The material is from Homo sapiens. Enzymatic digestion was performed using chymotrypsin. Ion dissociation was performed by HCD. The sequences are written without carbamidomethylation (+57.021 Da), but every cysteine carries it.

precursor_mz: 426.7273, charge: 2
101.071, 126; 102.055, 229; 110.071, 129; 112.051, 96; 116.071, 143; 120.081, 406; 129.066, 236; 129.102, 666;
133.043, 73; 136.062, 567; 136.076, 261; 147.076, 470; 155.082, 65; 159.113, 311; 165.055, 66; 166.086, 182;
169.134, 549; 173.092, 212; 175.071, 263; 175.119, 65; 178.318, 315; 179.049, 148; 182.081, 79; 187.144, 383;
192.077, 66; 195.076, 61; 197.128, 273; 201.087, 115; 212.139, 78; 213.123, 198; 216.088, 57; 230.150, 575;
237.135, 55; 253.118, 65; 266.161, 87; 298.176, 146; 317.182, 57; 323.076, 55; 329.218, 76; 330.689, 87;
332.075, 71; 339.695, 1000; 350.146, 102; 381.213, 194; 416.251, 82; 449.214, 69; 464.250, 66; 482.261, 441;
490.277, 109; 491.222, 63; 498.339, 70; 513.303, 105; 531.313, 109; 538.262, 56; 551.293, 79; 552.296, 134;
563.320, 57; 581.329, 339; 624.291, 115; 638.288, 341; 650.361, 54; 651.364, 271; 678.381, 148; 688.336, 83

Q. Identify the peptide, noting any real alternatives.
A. SSPVTKSF
Conf.: very strong

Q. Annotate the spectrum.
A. y6(2+) 339.695 | a2 147.076 | y4 482.261 | immonium F 120.081 | y5 581.329 | b2 175.071 | y3 381.213 | y1 166.086 | y6 678.381 | int(PVT) 298.176 | int(PVTKS) 513.303 | y6-H2O(2+) 330.689 | int(VTKS) 416.251 | int(VTK) 329.218 | y4-H2O 464.250 | y2 253.118 | y5-H2O 563.320 | int(TKS) 317.182